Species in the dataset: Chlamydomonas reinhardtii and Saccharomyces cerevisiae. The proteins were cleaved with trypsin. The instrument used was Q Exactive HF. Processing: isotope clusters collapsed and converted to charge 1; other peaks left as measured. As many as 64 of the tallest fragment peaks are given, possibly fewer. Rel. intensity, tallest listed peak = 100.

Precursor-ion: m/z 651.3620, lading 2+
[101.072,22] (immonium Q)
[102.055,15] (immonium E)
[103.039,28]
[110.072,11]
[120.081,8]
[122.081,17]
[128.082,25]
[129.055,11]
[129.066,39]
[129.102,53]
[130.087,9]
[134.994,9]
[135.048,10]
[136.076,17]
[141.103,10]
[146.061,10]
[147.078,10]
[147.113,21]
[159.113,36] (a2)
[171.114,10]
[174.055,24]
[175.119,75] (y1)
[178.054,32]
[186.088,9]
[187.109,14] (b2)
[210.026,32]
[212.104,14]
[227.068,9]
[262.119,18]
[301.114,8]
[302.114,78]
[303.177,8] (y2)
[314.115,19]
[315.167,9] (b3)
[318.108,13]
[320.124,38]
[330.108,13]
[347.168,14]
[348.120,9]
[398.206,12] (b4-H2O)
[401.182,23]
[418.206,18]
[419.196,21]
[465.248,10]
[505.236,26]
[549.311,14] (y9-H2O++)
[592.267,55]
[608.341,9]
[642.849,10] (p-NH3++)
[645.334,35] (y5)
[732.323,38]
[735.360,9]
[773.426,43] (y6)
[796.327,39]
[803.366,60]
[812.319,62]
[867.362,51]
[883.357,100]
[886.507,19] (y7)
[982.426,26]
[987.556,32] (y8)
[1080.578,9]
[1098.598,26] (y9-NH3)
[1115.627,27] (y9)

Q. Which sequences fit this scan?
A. SVQTLKNEVQR - firm

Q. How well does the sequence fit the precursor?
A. The calculated m/z is 651.3622, so the error is -0.4 ppm.

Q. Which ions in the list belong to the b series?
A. b2 and b3.